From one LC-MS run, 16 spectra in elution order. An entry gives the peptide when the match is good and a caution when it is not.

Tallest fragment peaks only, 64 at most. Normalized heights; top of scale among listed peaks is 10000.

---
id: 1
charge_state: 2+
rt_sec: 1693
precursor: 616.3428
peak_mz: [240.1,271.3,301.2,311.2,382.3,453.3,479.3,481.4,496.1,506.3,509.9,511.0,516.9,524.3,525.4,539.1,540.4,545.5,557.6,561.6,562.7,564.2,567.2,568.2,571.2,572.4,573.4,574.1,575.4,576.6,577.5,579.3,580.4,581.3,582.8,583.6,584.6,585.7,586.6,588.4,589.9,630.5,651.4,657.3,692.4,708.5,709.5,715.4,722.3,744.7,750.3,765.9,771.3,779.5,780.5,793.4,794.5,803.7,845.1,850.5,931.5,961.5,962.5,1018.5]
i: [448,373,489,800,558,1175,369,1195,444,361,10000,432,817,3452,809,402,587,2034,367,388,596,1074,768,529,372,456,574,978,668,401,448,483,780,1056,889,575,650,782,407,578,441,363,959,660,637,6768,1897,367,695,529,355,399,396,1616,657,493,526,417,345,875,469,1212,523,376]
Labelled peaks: no assignments
Peptide candidates: no reliable match
Observed mass: 1230.671 Da

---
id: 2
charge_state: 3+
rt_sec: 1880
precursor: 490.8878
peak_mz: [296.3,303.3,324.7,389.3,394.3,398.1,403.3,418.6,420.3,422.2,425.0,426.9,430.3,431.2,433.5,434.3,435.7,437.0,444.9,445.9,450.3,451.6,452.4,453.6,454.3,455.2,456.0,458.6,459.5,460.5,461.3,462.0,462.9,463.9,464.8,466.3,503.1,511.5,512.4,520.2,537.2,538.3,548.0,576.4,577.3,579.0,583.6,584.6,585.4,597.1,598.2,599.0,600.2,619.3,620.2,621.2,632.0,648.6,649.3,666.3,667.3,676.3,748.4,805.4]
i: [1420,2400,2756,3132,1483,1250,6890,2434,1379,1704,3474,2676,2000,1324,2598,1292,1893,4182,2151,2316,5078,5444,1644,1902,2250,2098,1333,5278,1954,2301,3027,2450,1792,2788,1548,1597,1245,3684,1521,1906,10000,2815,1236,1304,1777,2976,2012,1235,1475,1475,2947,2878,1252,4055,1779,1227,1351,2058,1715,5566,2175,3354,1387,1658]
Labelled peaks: 303.3 y2 +QR, 450.3 y3 +F, 537.2 y4 +S, 666.3 y5 +E, 598.2 y9++, 577.3 b4, 676.3 b5 +V, 805.4 b6 +E, 403.3 b6++, 511.5 b8++ +ES, 538.3 y4 isotope, 667.3 y5 isotope
Peptide candidates: {"KM[Oxidation]E[Carbamidomethyl]DVEESFQR": "very weak", "KM[Oxidation]EDVE[Carbamidomethyl]ESFQR": "very weak", "KM[Oxidation]ED[Carbamidomethyl]VEESFQR": "very weak", "[Carbamidomethyl]-KM[Oxidation]EDVEESFQR": "very weak"}
Observed mass: 1469.642 Da

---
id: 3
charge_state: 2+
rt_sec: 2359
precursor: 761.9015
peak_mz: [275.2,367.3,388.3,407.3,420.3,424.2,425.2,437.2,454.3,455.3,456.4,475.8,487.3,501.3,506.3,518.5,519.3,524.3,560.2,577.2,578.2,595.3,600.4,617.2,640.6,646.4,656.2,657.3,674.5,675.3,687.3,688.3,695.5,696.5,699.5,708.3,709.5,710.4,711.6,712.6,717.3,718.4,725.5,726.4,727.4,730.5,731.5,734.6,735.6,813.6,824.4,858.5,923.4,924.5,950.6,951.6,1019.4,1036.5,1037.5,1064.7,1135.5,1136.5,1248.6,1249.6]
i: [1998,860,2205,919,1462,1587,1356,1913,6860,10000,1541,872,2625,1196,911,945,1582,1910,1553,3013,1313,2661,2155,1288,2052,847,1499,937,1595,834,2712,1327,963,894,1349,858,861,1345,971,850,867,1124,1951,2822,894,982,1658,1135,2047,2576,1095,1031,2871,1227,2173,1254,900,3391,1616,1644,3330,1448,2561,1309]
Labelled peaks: 275.2 y3 +GAK, 388.3 y4 +I, 487.3 y5 +V, 600.4 y6 +I, 699.5 y7 +V, 813.6 y8 +N, 407.3 y8++, 950.6 y9 +H, 475.8 y9++, 1064.7 y10 +N, 640.6 y12++ +NT, 710.4 b6, 824.4 b7 +N, 923.4 b8 +V, 1036.5 b9 +I, 1135.5 b10 +V, 1248.6 b11 +I, 924.5 b8 isotope, 951.6 y9 isotope, 1037.5 b9 isotope, 1136.5 b10 isotope, 1249.6 b11 isotope
Peptide candidates: {"[Formyl]-SQNTNHNVIVIGAK": "moderate"}
Observed mass: 1521.788 Da

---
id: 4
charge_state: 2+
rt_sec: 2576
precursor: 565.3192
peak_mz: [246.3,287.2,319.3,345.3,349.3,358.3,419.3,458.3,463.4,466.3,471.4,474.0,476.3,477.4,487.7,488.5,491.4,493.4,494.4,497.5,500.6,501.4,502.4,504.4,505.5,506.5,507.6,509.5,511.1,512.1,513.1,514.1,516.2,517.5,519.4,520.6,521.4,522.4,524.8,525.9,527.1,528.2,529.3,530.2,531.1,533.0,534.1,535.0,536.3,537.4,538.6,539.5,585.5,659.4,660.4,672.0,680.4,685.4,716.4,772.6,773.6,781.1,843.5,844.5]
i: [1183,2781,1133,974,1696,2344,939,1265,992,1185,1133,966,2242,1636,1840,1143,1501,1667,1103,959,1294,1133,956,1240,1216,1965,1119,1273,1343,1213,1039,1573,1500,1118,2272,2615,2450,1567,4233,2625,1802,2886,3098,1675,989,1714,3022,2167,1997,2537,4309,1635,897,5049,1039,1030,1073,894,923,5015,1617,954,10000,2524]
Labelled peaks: 246.3 y2 +AR, 345.3 y3 +V, 458.3 y4 +L, 659.4 y6 +NS, 772.6 y7 +L, 843.5 y8 +A, 287.2 b2 +[Carbamidomethyl]-TQ, 358.3 b3 +A, 471.4 b4 +L, 660.4 y6 isotope, 773.6 y7 isotope, 844.5 y8 isotope
Peptide candidates: {"[Carbamidomethyl]-TQALNSLVAR": "moderate"}
Observed mass: 1128.624 Da

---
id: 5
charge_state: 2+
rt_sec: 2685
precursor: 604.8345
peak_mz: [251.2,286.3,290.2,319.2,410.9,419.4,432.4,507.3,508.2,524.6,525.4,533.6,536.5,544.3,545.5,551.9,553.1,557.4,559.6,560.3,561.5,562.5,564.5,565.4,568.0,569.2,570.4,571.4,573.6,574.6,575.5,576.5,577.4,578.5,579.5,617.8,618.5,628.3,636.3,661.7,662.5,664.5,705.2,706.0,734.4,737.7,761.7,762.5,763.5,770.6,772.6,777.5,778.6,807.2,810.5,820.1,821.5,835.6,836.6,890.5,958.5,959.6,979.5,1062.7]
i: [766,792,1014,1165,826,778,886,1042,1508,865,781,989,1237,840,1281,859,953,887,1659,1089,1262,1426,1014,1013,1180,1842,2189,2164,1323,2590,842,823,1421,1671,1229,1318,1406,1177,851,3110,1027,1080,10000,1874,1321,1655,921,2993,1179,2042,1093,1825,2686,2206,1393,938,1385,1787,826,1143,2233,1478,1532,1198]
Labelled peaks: 319.2 y3 +GDK, 432.4 y4 +L, 545.5 y5 +L, 772.6 y7 +VQ, 958.5 y8 +E[Carbamidomethyl], 251.2 b2 +HI, 664.5 b5 +E[Carbamidomethyl]VQ, 777.5 b6 +L, 890.5 b7 +L, 1062.7 b9 +GD, 419.4 b3-H2O, 508.2 a4, 536.5 y9++ or b4, 959.6 y8 isotope
Peptide candidates: {"HIE[Carbamidomethyl]VQLLGDK": "weak"}
Observed mass: 1207.654 Da

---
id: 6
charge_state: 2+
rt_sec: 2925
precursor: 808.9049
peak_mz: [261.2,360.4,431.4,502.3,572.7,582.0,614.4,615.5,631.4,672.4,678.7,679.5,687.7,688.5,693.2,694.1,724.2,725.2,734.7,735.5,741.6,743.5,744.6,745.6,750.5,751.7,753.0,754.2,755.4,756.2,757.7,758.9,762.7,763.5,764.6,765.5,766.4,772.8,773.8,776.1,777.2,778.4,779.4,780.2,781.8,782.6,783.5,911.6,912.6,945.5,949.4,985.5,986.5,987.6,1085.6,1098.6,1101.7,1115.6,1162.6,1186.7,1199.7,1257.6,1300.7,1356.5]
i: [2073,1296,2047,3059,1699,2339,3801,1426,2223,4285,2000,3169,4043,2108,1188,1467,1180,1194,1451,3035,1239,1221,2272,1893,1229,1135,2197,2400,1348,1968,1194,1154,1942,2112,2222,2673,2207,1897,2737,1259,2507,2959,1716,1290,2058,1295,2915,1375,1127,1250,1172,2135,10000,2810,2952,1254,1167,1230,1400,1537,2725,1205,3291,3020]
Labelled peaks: 261.2 y2 +NK, 360.4 y3 +V, 431.4 y4 +A, 502.3 y5 +A, 615.5 y6 +L, 672.4 y7 +G, 986.5 y9 +E[Carbamidomethyl]Q, 1085.6 y10 +V, 1199.7 y11 +N, 1300.7 y12 +T, 631.4 b6, 945.5 b8 +E[Carbamidomethyl]Q, 1115.6 b10 +GL, 1186.7 b11 +A, 1257.6 b12 +A, 783.5 y8-NH3, 614.4 b6-NH3, 985.5 b9-NH3, 1098.6 b10-NH3, 987.6 y9 isotope
Peptide candidates: {"GC[Carbamidomethyl]VTNVE[Carbamidomethyl]QGLAAVNK": "moderate"}
Observed mass: 1615.795 Da

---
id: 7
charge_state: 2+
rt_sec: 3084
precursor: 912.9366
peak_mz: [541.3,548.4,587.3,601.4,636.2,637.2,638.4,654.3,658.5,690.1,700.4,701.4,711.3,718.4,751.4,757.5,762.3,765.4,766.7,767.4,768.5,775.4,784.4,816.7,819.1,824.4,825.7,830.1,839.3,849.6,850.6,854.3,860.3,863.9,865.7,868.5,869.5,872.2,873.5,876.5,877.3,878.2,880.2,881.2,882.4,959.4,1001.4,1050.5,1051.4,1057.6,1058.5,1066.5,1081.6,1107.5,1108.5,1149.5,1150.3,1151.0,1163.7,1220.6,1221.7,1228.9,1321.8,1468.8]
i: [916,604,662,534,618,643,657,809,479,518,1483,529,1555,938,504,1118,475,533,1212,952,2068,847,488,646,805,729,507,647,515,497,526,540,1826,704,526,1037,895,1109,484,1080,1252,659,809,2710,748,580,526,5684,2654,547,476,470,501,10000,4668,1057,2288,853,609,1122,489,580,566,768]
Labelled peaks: 548.4 y4, 711.3 y5 +Y, 768.5 y6 +G, 881.2 y7 +L, 1107.5 y9 +PE, 1220.6 y10 +L, 1321.8 y11 +T, 1468.8 y12 +M[Oxidation], 718.4 b7, 1057.6 b10 +PEL, 751.4 y6-NH3, 587.3 b6-H2O, 700.4 b7-H2O, 701.4 b7-H2O isotope, 882.4 y7 isotope, 1108.5 y9 isotope, 1221.7 y10 isotope
Peptide candidates: {"VAEGM[Oxidation]TLPELGYTQD[Carbamidomethyl]K": "moderate", "VAEGM[Oxidation]TLPE[Carbamidomethyl]LGYTQDK": "very weak"}
Observed mass: 1823.859 Da

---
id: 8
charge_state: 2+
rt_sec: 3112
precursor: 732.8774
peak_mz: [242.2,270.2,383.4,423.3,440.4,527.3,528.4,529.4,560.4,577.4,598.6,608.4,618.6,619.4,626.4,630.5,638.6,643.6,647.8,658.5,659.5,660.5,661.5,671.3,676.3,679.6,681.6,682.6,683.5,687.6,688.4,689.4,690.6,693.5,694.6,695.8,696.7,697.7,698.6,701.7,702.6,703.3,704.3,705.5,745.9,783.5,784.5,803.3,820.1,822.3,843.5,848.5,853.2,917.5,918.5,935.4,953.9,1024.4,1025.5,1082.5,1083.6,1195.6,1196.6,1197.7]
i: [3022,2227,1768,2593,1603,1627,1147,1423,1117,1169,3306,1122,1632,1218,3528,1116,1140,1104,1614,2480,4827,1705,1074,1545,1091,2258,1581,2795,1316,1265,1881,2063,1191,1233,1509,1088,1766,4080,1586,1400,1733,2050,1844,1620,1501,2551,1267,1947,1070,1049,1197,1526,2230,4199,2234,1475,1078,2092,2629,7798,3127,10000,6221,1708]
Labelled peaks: 423.3 y3 +FEK, 1025.5 y8, 1082.5 y9 +G, 1195.6 y10 +I, 598.6 y10++, 270.2 b2 +[Carbamidomethyl]-IV, 383.4 b3 +I, 440.4 b4 +G, 242.2 a2, 682.6 b6 or y5, 783.5 b7 or y6, 1083.6 y9 isotope, 1196.6 y10 isotope
Peptide candidates: {"[Carbamidomethyl]-IVIGNQTC[Carbamidomethyl]VFEK": "weak"}
Observed mass: 1463.740 Da

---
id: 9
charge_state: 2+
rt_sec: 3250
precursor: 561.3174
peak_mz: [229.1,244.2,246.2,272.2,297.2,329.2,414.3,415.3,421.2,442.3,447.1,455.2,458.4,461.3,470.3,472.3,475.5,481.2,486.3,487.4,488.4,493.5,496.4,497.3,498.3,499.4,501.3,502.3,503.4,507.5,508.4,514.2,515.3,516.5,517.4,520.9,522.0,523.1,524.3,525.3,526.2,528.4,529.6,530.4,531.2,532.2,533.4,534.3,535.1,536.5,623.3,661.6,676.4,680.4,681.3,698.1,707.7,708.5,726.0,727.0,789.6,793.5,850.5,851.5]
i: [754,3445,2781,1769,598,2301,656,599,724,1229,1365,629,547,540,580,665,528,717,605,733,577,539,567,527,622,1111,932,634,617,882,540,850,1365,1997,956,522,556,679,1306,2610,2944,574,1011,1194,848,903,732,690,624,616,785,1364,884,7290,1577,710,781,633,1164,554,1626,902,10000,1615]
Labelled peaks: 536.5 y4, 623.3 y5 +S, 680.4 y6 +G, 793.5 y7 +I, 850.5 y8 +G, 272.2 b2 +[Carbamidomethyl]-TI, 329.2 b3 +G, 442.3 b4 +I, 499.4 b5 +G, 481.2 b5-H2O, 244.2 a2, 414.3 a4, 681.3 y6 isotope, 851.5 y8 isotope
Peptide candidates: {"[Carbamidomethyl]-TIGIGSYVVR": "moderate"}
Observed mass: 1120.620 Da

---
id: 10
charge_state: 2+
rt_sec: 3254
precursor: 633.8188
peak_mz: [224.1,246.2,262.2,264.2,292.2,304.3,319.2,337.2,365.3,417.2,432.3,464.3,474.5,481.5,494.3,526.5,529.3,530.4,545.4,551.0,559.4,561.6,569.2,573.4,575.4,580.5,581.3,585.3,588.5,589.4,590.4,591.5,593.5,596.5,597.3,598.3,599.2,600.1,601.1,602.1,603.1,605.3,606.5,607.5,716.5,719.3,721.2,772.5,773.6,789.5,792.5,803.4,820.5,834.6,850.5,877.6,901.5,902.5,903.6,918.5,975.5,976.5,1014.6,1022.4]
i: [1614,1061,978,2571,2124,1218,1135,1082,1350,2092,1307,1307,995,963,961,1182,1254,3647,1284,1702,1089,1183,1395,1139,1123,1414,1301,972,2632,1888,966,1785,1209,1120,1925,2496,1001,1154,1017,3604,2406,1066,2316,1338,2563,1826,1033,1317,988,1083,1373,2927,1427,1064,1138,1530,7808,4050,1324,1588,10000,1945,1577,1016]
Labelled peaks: 304.3 y2 +ER, 417.2 y3 +L, 530.4 y4 +L, 716.5 y6 +SV, 803.4 y7 +S, 918.5 y8 +D, 975.5 y9 +G, 292.2 b2 +[Carbamidomethyl]-SF, 464.3 b4 +GD, 850.5 b8, 719.3 b7-H2O, 264.2 a2, 976.5 y9 isotope
Peptide candidates: {"[Carbamidomethyl]-SFGDSSVLLER": "weak"}
Observed mass: 1265.623 Da

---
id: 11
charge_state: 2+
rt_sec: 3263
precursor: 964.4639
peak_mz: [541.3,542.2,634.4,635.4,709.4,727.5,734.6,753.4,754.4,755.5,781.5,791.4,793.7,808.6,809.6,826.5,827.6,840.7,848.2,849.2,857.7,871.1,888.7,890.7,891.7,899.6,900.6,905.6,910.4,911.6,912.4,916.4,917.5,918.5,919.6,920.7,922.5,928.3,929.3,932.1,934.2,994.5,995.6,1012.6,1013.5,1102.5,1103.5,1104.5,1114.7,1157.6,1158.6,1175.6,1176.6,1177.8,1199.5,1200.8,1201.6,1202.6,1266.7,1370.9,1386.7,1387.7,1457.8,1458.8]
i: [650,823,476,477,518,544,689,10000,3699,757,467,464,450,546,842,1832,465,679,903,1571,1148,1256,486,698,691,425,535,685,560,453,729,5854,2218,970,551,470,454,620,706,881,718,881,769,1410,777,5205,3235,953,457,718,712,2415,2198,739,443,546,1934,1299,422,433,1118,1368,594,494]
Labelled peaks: no assignments
Peptide candidates: unknown
Observed mass: 1926.913 Da

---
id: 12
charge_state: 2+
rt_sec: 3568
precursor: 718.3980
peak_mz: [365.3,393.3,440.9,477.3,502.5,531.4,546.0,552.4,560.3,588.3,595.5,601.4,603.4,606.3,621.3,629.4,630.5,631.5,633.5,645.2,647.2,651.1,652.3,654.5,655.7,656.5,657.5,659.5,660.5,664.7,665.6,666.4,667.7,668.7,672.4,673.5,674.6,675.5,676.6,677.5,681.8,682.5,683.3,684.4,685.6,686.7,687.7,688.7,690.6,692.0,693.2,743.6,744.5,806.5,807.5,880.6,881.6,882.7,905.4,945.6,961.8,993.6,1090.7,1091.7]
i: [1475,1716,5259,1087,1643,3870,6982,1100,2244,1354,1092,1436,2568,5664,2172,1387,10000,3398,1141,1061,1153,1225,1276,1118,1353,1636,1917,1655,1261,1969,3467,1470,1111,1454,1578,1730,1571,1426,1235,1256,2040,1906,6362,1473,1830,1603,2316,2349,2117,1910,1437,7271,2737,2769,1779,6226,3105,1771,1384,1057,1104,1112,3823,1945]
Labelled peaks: 531.4 y5, 630.5 y6 +V, 743.6 y7 +I, 880.6 y8 +H, 440.9 y8++, 993.6 y9 +I, 1090.7 y10 +P, 546.0 y10++, 806.5 b7, 631.5 y6 isotope, 744.5 y7 isotope, 807.5 b7 isotope, 881.6 y8 isotope
Peptide candidates: {"[Formyl]-STEPIHIVSVAVR": "moderate"}
Observed mass: 1434.781 Da

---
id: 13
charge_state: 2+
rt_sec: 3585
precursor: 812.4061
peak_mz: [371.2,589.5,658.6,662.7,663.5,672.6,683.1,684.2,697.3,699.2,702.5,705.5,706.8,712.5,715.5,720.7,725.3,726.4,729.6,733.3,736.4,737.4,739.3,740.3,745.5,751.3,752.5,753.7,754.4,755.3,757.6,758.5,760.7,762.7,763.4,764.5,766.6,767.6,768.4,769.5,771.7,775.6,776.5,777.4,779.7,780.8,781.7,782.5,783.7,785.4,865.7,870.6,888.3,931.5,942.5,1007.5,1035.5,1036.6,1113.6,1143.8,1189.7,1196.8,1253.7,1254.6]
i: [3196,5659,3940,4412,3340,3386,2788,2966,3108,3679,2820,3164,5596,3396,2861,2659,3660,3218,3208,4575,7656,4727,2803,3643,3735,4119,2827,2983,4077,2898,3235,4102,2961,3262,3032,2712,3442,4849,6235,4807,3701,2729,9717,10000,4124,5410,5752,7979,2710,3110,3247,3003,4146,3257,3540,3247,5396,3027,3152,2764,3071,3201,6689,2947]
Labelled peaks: 589.5 y5, 736.4 y6 +F, 1253.7 y10, 371.2 b3 +RVD, 702.5 b6 +TTE, 888.3 b7 +E[Carbamidomethyl], 1035.5 b8 +F, 737.4 y6 isotope, 1036.6 b8 isotope, 1254.6 y10 isotope
Peptide candidates: {"RVDTTEE[Carbamidomethyl]FPGLFR": "very weak", "RVDTTE[Carbamidomethyl]EFPGLFR": "very weak"}
Observed mass: 1622.798 Da

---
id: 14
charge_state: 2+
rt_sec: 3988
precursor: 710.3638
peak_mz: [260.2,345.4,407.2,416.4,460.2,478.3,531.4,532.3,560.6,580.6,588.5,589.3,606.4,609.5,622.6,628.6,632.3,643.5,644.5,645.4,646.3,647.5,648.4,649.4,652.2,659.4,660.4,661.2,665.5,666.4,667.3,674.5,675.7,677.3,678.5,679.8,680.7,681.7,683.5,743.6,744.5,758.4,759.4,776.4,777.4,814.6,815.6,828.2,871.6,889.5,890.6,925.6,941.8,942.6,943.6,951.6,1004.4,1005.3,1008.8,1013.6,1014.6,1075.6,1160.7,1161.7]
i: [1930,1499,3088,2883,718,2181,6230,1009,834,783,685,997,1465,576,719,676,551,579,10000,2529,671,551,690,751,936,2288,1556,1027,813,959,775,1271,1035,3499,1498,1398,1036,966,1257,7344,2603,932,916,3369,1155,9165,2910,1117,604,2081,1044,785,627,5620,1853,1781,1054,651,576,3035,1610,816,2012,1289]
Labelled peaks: 345.4 y3 +GLR, 416.4 y4 +A, 531.4 y5 +D, 644.5 y6 +I, 743.6 y7 +V, 814.6 y8 +A, 942.6 y9 +Q, 1013.6 y10 +A, 1160.7 y11 +F, 260.2 b2 +SD[Carbamidomethyl], 407.2 b3 +F, 478.3 b4 +A, 606.4 b5 +Q, 677.3 b6 +A, 776.4 b7 +V, 889.5 b8 +I, 1004.4 b9 +D, 1075.6 b10 +A, 925.6 y9-NH3, 460.2 b4-H2O, 588.5 b5-H2O, 589.3 b5-NH3, 659.4 b6-H2O, 758.4 b7-H2O, 871.6 b8-H2O, 649.4 a6, 532.3 y5 isotope, 645.4 y6 isotope, 678.5 b6 isotope, 744.5 y7 isotope, 777.4 b7 isotope, 815.6 y8 isotope, 890.6 b8 isotope, 943.6 y9 isotope, 1005.3 b9 isotope, 1014.6 y10 isotope, 1161.7 y11 isotope
Peptide candidates: {"SD[Carbamidomethyl]FAQAVIDAGLR": "weak", "[Carbamidomethyl]-SDFAQAVIDAGLR": "very weak"}
Observed mass: 1418.713 Da

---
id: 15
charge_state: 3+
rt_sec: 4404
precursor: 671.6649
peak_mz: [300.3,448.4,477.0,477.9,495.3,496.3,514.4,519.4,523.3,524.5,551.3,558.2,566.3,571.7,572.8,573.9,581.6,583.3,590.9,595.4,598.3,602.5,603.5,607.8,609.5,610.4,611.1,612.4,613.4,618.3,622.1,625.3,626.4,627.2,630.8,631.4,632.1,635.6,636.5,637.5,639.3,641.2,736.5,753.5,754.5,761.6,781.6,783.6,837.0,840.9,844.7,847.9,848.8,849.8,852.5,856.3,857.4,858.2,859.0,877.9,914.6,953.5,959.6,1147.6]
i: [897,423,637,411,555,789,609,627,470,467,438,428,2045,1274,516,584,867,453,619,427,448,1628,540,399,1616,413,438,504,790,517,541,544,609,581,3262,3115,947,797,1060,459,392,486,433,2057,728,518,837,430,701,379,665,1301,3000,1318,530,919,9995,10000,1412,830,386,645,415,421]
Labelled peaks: 448.4 y3 +ED[Carbamidomethyl]K, 519.4 y4 +A, 781.6 y6 +DF, 852.5 y7 +A, 953.5 y8 +T, 630.8 y11++ +PPL, 857.4 y15++, 300.3 b3 +DAI, 753.5 b7, 581.6 b11++, 783.6 b15++, 847.9 b16++ +E, 754.5 b7 isotope
Peptide candidates: {"DAIPENLPPLTADFAED[Carbamidomethyl]K": "very weak", "DAIPENLPPLTADFAE[Carbamidomethyl]DK": "very weak", "DAIPENLPPLTAD[Carbamidomethyl]FAEDK": "very weak"}
Observed mass: 2011.973 Da

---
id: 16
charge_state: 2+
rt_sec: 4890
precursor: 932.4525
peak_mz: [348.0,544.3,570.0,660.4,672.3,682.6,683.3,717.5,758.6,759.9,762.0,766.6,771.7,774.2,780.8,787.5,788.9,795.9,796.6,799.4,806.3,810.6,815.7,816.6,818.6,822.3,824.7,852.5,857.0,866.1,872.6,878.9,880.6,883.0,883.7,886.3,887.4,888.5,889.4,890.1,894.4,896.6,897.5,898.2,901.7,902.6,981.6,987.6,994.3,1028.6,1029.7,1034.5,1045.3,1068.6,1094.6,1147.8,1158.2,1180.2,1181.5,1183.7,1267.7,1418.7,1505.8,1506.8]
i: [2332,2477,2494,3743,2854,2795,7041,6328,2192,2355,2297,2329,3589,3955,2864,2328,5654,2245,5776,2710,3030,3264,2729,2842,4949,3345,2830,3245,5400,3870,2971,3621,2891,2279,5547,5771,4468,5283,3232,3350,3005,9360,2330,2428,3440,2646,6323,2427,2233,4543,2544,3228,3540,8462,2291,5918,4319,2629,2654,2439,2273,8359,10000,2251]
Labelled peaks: 660.4 y6, 717.5 y7 +G, 818.6 y8 +T, 981.6 y9 +Y, 1068.6 y10 +S, 1181.5 y11 +I, 883.0 y18++, 683.3 b8, 796.6 b9 +I, 1147.8 b12 +SYT, 1418.7 b15 +GDV, 1505.8 b16 +S, 1028.6 b11-H2O, 1029.7 b11-H2O isotope, 1506.8 b16 isotope
Peptide candidates: {"[Formyl]-AGGVVEAAISYTGDVSDPK": "strong"}
PTMs: formylation on the N-terminus
Calculated mass: 1862.8898 Da
Bond coverage: 9 of 18
Observed mass: 1862.890 Da

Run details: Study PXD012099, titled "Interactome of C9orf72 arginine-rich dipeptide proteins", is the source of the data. Taxon: Drosophila melanogaster. The study identifies in vivo interaction partners of the toxic C9orf72 arginine-rich dipeptide repeat proteins (polyGR, polyPR) in adult Drosophila neurons. Tagged dipeptide proteins were expressed in adult neurons and purified by tandem affinity purification for LC-MS/MS, with polyGA as negative control and three independent replicates. Tandem affinity purification (protein G/streptavidin GSTAP tag, TEV cleavage) of dipeptide proteins from fly heads; trypsin digestion; C8 tip cleanup; nanoLC C18 90 min gradient; LTQ Orbitrap Velos top-15 DDA with CID; Mascot search. The sample: material: brain (adult neurons); genotype: elavGS-driven polyGR (90-100 repeats) with GSTAP tag; treatment: bait: polyGR; extract: tandem affinity purification (GSTAP). The digest was prepared with trypsin. The instrument was LTQ Orbitrap Velos, and the fragmentation method was CID. Fragment masses are of low resolution, good to about 0.5 m/z.